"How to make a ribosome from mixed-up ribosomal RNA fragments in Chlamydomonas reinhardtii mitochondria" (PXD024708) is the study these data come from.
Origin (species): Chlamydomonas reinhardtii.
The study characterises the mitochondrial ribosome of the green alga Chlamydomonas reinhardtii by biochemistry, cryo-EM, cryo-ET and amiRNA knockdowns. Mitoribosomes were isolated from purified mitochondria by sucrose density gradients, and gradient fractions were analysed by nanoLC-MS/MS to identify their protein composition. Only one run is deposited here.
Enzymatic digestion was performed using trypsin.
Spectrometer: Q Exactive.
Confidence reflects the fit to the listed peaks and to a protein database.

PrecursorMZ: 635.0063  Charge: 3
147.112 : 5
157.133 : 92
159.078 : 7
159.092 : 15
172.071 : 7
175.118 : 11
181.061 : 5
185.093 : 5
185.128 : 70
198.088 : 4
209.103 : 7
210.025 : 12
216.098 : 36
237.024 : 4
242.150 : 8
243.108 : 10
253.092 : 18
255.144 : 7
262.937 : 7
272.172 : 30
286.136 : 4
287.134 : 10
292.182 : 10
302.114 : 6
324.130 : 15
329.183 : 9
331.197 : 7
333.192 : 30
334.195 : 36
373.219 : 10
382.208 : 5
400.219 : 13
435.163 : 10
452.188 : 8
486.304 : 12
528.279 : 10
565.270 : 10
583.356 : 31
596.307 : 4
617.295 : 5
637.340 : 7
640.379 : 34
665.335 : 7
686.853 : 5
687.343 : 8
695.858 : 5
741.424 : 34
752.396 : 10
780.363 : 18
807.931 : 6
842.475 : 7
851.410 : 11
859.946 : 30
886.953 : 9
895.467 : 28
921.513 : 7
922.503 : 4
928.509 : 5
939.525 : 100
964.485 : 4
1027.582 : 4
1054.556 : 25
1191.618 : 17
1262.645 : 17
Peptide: IASQLQAHDPTTGPLTPR - 0.99
Elemental formula: C82H135N25O27
Theoretical neutral mass: 1901.9959 Da
Error: +0.6 ppm
Explained intensity: 76%
Bonds covered: 16 of 17
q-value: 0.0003
From protein: Uncharacterized protein (CHLRE_03g145867v5, A0A2K3DVD3)
Stretches of unproven order: S3-Q4
Matched peaks: 939.525 (y9), 157.133 (a2), 185.128 (b2), 216.098 (internal SQ), 741.424 (y7), 640.379 (y6), 583.356 (y5), 859.946 (y16(2+)), 272.172 (y2), 895.467 (y17(2+)), 1054.556 (y10), 253.092 (internal HD), 1191.618 (y11), 1262.645 (y12), 324.130 (internal AHD), 400.219 (b4), 486.304 (y4), 175.118 (y1), 373.219 (y3), 292.182 (y5(2+)), 752.396 (y14(2+)), 287.134 (internal ASQ), 329.183 (internal SQL), 886.953 (y17-NH3(2+)), 242.150 (internal QL), 452.188 (internal QAHD), 687.343 (y13-NH3(2+)), 255.144 (y2-NH3), 921.513 (y9-H2O), 209.103 (internal AH), 159.078 (internal AS), 842.475 (y8), 382.208 (b4-H2O), 695.858 (y13(2+)), 686.853 (y13-H2O(2+)), 922.503 (y9-NH3), 596.307 (y11(2+)), 964.485 (b9), 198.088 (internal SQ-H2O)
Probable co-eluting peptide: NGAVVNVGIDPSK (2+), giving 147.112 (y1), 172.071 (b2), 243.108 (b3), 331.197 (y3), 928.509 (y9), 1027.582 (y10)